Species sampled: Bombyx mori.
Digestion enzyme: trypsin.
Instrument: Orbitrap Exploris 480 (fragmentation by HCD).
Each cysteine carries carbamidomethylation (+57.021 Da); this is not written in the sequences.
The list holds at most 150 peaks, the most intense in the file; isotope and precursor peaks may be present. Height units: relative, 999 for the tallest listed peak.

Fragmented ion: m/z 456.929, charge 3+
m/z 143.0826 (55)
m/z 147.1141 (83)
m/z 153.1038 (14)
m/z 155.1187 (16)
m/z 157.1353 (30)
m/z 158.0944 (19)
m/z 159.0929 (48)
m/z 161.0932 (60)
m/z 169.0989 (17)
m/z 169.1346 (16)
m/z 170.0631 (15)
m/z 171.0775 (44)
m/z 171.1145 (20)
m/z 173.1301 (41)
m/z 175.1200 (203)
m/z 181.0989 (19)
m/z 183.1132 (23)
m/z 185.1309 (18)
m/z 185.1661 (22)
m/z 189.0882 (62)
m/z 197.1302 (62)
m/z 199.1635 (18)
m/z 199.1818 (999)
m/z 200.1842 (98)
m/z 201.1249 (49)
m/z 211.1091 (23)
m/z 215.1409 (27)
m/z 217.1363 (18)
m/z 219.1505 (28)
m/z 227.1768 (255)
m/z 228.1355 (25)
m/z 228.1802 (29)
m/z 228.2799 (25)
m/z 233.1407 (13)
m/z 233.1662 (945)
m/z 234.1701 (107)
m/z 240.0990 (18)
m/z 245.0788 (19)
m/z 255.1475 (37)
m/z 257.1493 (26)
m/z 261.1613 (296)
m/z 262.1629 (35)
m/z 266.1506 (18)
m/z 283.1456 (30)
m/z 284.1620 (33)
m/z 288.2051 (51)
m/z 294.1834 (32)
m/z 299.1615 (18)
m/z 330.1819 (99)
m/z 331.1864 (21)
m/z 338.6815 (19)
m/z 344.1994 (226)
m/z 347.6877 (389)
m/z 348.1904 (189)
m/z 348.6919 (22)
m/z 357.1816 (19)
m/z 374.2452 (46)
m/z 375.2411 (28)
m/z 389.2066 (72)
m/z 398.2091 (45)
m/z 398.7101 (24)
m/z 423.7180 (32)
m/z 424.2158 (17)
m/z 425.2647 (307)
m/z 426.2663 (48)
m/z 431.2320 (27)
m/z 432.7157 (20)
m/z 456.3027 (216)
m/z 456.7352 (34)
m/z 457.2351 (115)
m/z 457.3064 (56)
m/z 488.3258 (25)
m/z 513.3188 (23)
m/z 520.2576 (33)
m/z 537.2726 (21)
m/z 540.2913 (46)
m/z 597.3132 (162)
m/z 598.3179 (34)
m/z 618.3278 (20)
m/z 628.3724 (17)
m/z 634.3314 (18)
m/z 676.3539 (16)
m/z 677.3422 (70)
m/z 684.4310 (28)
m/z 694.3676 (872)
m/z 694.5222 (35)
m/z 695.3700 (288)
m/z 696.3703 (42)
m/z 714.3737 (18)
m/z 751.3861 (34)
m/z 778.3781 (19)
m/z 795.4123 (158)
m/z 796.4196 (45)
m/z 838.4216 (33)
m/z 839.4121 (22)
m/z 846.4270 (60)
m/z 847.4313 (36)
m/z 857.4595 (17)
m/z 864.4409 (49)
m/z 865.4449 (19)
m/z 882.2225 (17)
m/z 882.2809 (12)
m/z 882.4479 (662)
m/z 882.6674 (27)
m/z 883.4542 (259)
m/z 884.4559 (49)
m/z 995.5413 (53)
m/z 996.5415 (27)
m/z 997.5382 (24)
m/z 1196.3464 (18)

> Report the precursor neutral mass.
1367.765 Da, which is the difference m/z − 1.00728 multiplied by 3.

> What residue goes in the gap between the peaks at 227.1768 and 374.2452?
Between the peaks lies a gap of 147.0684, matching phenylalanine (F), for which the residue mass is 147.0684.

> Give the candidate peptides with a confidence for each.
- LIFLSTPGDHLR [0.99]

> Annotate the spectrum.
- 175.12: y1
- 288.21: y2
- 425.26: y3
- 540.29: y4
- 597.31: y5
- 299.16: y5(2+)
- 694.37: y6
- 347.69: y6(2+)
- 795.41: y7
- 398.21: y7(2+)
- 882.45: y8
- 995.54: y9
- 227.18: b2
- 374.25: b3
- 158.09: y1-NH3
- 676.35: y6-H2O
- 677.34: y6-NH3
- 338.68: y6-H2O(2+)
- 389.21: y7-H2O(2+)
- 864.44: y8-H2O
- 199.18: a2
- 161.09: internal-ST-CO
- 171.08: internal-ST-H2O
- 173.13: internal-LS-CO
- 183.11: internal-LS-H2O
- 189.09: internal-ST
- 201.12: internal-LS
- 233.17: internal-IF-CO
- 261.16: internal-IF
- 520.26: internal-PGDHL
- 200.18: a2 iso1
- 228.18: b2 iso1
- 234.17: internal-IF-CO iso1
- 262.16: internal-IF iso1
- 348.19: y6(2+) iso1
- 348.69: y6(2+) iso2
- 398.71: y7(2+) iso1
- 426.27: y3 iso1
- 598.32: y5 iso1
- 695.37: y6 iso1
- 696.37: y6 iso2
- 796.42: y7 iso1
- 865.44: y8-H2O iso1
- 883.45: y8 iso1
- 884.46: y8 iso2
- 996.54: y9 iso1
- 997.54: y9 iso2

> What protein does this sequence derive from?
Palmitoyl-protein thioesterase 1 (A0A8R2AKX1), residues 268 to 279 (shared; other genes: 1).